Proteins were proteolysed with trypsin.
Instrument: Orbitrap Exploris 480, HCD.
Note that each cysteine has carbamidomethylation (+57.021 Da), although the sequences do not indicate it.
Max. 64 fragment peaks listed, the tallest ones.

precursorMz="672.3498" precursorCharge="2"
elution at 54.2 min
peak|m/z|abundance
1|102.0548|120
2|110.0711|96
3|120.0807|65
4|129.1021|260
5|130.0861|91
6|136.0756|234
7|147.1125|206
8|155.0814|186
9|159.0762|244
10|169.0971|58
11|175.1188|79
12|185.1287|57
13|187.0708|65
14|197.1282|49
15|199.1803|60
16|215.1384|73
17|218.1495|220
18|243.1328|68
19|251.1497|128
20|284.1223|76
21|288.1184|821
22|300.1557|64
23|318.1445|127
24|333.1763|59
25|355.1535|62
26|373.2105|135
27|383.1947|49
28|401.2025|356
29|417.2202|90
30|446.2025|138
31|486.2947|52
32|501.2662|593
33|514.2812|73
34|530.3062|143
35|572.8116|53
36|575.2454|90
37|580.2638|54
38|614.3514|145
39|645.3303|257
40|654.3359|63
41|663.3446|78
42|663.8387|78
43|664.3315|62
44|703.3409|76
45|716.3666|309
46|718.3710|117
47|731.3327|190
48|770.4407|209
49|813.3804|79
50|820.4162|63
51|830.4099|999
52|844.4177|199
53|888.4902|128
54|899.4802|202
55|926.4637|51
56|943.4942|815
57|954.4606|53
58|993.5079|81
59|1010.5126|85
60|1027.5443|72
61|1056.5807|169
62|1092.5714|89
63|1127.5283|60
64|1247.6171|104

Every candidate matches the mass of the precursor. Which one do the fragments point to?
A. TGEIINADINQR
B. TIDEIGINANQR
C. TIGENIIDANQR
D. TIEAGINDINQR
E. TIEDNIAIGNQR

Select A (TGEIINADINQR). Tally of matched b and y ions: 12 for A, 3 for B, 6 for C, 5 for D and 3 for E.

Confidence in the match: firm
Ion assignments: 102.0548 (imm E) | 159.0762 (b2) | 175.1188 (y1) | 187.0708 (int(GE)) | 215.1384 (int(EI-CO)) | 243.1328 (int(EI)) | 288.1184 (b3) | 300.1557 (int(GEI)) | 373.2105 (a4) | 383.1947 (b4-H2O) | 401.2025 (b4) | 417.2202 (y3) | 486.2947 (a5) | 514.2812 (b5) | 530.3062 (y4) | 645.3303 (y5) | 663.3446 (p-H2O++) | 663.8387 (p-NH3++) | 716.3666 (y6) | 813.3804 (y7-NH3) | 830.4099 (y7) | 926.4637 (y8-NH3) | 943.4942 (y8) | 1056.5807 (y9)